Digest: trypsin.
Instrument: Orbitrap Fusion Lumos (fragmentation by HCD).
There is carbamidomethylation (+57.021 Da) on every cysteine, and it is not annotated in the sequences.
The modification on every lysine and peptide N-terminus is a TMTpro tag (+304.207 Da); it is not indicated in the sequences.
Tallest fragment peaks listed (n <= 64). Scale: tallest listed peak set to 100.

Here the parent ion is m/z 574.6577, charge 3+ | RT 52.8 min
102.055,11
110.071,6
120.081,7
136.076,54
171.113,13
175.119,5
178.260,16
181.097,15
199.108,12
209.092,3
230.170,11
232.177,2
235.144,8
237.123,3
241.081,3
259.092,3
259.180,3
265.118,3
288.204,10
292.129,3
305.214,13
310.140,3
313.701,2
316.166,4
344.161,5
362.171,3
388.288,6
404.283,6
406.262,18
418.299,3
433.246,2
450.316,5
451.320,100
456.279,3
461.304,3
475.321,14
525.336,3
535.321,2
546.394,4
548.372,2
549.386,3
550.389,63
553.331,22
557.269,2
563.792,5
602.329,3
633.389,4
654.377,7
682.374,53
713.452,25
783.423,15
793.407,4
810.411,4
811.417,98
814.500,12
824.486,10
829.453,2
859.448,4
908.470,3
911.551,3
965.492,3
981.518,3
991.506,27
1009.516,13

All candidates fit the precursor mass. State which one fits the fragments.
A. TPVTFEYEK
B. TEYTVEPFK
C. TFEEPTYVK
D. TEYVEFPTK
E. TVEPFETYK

The answer is C, TFEEPTYVK. Matched b and y ions by option: 2 for A, 3 for B, 12 for C, 2 for D and 2 for E.

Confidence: 99%
Peak annotations: {"102.055": "imm. E", "120.081": "imm. F", "136.076": "imm. Y", "171.113": "int(PT-CO)", "181.097": "int(PT-H2O)", "199.108": "int(PT)", "237.123": "int(TY-CO)", "241.081": "int(EE-H2O)", "259.092": "int(EE)", "265.118": "int(TY)", "305.214": "cleaved tag", "344.161": "int(PTY-H2O)", "362.171": "int(PTY)", "406.262": "b1", "451.320": "y1", "456.279": "y5 2+", "525.336": "a2", "535.321": "b2-H2O", "550.389": "y2", "553.331": "b2", "654.377": "a3", "682.374": "b3", "713.452": "y3", "783.423": "a4", "793.407": "b4-H2O", "811.417": "b4", "814.500": "y4", "908.470": "b5", "911.551": "y5", "981.518": "a6", "991.506": "b6-H2O", "1009.516": "b6"}